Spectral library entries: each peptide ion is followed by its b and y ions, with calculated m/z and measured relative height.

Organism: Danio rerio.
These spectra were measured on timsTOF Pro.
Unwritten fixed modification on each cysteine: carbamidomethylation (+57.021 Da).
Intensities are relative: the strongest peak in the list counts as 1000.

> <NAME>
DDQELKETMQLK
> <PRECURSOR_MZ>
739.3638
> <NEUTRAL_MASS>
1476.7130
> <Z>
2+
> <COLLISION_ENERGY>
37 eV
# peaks
231.061,82 [b2] 260.197,285 [y2]
359.120,274 [b3] 388.255,171 [y3]
488.162,1000 [b4] 519.296,285 [y4]
601.246,281 [b5] 620.344,445 [y5]
729.341,107 [b6] 749.386,388 [y6]
858.384,85 [b7] 877.481,473 [y7]
959.432,132 [b8] 990.565,196 [y8]
1090.472,36 [b9] 1119.608,85 [y9]
1218.531,235 [b10] 1331.615,93 [b11]

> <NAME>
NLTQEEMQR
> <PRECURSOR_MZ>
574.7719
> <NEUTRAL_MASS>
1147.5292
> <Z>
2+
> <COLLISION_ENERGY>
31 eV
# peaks
228.134,85 [b2] 303.178,131 [y2]
329.182,195 [b3] 434.218,277 [y3]
457.241,107 [b4] 563.261,411 [y4]
586.283,55 [b5] 692.303,1000 [y5]
820.362,430 [y6] 846.366,27 [b7]
921.409,619 [y7] 1034.494,33 [y8]

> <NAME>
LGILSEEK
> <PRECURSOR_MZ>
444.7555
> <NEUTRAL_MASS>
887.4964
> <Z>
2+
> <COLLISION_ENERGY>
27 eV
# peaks
276.155,636 [y2] 284.197,511 [b3]
405.198,352 [y3] 492.230,545 [y4]
605.314,1000 [y5] 718.398,250 [y6]
775.420,455 [y7]

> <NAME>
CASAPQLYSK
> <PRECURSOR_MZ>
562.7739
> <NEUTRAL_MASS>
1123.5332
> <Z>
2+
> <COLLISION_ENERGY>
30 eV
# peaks
232.075,248 [b2] 234.145,303 [y2]
319.107,952 [b3] 390.144,234 [b4]
397.208,800 [y3] 487.197,345 [b5]
510.292,1000 [y4] 615.255,131 [b6]
638.351,241 [y5] 728.340,179 [b7]
735.404,697 [y6] 806.441,172 [y7]
891.403,172 [b8] 893.473,759 [y8]
964.510,324 [y9] 978.435,90 [b9]

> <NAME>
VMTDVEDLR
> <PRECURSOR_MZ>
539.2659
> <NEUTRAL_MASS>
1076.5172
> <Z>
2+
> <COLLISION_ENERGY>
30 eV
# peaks
231.116,163 [b2] 288.203,185 [y2]
332.164,46 [b3] 403.230,107 [y3]
447.191,207 [b4] 532.273,324 [y4]
631.341,532 [y5] 746.368,449 [y6]
847.416,1000 [y7] 978.456,200 [y8]

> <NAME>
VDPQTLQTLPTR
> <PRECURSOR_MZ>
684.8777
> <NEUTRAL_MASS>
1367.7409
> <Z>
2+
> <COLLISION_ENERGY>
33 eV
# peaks
215.103,302 [b2] 276.167,346 [y2]
312.155,297 [b3] 373.219,1000 [y3]
440.214,275 [b4] 486.303,247 [y4]
541.262,242 [b5] 587.351,434 [y5]
654.346,203 [b6] 715.410,670 [y6]
782.404,148 [b7] 828.494,104 [y7]
883.452,192 [b8] 929.541,280 [y8]
996.536,77 [b9] 1057.600,126 [y9]
1093.589,49 [b10] 1154.653,181 [y10]

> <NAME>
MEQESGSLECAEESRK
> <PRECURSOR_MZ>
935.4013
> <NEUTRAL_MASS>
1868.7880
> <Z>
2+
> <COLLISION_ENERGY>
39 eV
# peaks
389.149,750 [b3] 390.246,779 [y3]
518.192,162 [b4] 519.289,897 [y4]
605.224,177 [b5] 719.368,265 [y6]
749.277,691 [b7] 862.361,515 [b8]
879.399,1000 [y7] 991.404,132 [b9]
1008.441,323 [y8] 1121.526,177 [y9]
1352.611,338 [y12]

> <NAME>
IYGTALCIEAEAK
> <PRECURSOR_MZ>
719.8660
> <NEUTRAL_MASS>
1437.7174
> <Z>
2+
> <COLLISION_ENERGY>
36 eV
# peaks
218.150,114 [y2] 277.155,931 [b2]
334.176,706 [b3] 347.193,596 [y3]
418.230,465 [y4] 435.224,257 [b4]
506.261,490 [b5] 547.272,1000 [y5]
619.345,208 [b6] 660.356,922 [y6]
779.376,306 [b7] 820.387,233 [y7]
892.460,192 [b8] 933.471,339 [y8]
1004.508,45 [y9] 1021.502,90 [b9]
1092.539,49 [b10] 1105.556,412 [y10]
1162.577,649 [y11] 1325.641,49 [y12]